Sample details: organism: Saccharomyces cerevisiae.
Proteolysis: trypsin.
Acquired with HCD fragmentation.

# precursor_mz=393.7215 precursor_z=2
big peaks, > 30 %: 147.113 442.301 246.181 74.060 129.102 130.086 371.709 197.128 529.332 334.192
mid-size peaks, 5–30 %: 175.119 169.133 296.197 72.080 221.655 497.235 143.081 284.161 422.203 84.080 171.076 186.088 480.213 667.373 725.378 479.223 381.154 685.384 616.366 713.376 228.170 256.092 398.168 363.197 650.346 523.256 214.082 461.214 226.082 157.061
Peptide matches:
- QEPSVVK (prob. 0.75)
- none of these (prob. 0.25)
Observed mass: 785.428 Da
Identified fragments:
  72.080 Imm-V
  84.080 Imm-K-NH3
  129.102 y1-H2O
  130.086 y1-NH3
  147.113 y1
  228.170 y2-H2O
  246.181 y2
  284.161 int PSV
  523.256 b5-H2O
  529.332 y5